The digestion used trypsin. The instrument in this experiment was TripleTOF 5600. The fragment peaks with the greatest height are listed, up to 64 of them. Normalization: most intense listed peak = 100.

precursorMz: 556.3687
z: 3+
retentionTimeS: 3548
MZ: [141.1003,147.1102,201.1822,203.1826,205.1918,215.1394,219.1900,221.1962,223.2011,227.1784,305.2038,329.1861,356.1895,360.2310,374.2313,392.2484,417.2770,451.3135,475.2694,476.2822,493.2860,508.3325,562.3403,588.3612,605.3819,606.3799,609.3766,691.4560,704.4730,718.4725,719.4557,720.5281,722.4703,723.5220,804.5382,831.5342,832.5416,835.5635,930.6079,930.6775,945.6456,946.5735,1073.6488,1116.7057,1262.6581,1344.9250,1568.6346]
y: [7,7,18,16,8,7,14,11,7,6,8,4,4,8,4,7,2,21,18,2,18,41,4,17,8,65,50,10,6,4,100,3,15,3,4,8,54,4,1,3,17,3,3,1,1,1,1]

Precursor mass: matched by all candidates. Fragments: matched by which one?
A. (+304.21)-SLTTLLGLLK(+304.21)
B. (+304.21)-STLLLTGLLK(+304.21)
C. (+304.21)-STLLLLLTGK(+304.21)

C fits best.

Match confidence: confident
Fragment assignments: 215.1394 is TL internal, 392.2484 is b1, 451.3135 is y1, 493.2860 is b2, 508.3325 is y2, 588.3612 is b3-18, 606.3799 is b3, 609.3766 is y3, 704.4730 is y4-18, 719.4557 is b4, 722.4703 is y4, 832.5416 is b5, 835.5635 is y5, 945.6456 is b6